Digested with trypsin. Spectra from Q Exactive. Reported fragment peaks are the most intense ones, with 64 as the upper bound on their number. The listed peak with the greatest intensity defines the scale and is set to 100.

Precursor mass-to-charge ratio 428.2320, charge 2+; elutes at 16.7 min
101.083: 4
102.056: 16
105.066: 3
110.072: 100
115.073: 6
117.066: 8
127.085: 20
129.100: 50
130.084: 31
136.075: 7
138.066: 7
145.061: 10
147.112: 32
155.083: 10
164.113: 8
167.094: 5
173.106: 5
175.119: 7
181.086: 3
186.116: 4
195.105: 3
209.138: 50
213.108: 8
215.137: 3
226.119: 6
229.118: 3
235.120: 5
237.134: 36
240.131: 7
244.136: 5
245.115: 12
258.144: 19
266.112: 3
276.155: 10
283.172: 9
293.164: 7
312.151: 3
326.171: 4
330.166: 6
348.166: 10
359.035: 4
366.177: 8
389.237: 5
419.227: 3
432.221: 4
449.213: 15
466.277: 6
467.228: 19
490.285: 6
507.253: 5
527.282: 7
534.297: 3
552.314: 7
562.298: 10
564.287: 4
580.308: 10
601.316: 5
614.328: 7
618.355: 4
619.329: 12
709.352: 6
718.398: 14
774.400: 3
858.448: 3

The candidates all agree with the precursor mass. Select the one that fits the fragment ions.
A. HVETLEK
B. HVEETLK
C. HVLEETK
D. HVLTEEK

A, which is HVETLEK.

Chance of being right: 99%
Peak annotations:
102.06  Imm-E
110.07  Imm-H
130.08  y(1)-17
147.11  y(1)
209.14  a(2)
215.14  internal TL
229.12  internal VE
237.13  b(2)
258.14  y(2)-18
276.16  y(2)
330.17  internal VET
348.17  b(3)-18
366.18  b(3)
389.24  y(3)
419.23  precursor-18(2+)
449.21  b(4)-18
467.23  b(4)
490.29  y(4)
552.31  a(5)
562.30  b(5)-18
580.31  b(5)
601.32  y(5)-18
619.33  y(5)
709.35  b(6)
718.40  y(6)